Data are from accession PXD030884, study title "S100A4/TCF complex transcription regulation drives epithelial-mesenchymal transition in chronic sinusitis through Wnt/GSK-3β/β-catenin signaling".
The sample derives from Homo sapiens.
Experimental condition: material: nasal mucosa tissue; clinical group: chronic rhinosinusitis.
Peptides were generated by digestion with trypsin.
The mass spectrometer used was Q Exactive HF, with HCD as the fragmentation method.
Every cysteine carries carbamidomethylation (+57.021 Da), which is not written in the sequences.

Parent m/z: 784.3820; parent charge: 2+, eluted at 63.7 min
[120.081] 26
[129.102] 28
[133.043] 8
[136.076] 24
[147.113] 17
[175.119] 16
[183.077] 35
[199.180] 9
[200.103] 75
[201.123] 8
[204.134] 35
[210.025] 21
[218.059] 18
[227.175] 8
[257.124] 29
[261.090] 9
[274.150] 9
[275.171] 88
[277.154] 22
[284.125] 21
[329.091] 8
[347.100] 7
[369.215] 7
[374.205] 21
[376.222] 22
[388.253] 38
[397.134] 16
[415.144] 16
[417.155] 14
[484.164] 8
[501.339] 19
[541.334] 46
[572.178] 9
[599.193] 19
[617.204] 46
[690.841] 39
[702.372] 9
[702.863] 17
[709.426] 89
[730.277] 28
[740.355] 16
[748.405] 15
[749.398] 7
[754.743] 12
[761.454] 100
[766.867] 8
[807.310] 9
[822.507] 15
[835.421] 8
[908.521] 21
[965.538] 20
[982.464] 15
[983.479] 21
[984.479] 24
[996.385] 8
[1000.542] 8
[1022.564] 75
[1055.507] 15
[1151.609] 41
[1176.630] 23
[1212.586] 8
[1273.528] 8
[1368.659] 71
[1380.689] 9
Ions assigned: y1 = 147.113, y2 = 204.134, y3 = 275.171, y4 = 388.253, y5 = 501.339, y7 = 761.454, y8 = 908.521, y9 = 965.538, y10 = 1022.564, y11 = 1151.609, y13 = 1368.659, b2 = 200.103, b3 = 257.124, b4 = 417.155, b8 = 807.310, y1-H2O = 129.102, y14-NH3²⁺ = 740.355, b2-NH3 = 183.077, int LI-CO = 199.180, int GC = 218.059, int LI = 227.175, int YL = 277.154, int GCE-H2O = 329.091, int GCE = 347.100, int PYL = 374.205, imm F = 120.081, imm C(cam) = 133.043, imm Y = 136.076
Potential peptides:
- AQGCEGGFPYLIAGK (very high)
Formula: C70H106N18O21S | Calculated monoisotopic mass: 1566.7501 Da | Share of listed intensity explained: 57% | Backbone bonds with an ion: 12 of 14 | From protein: Dipeptidyl peptidase 1 (CTSC, P53634) | Stretches of unproven order: A1-Q2, P9-Y10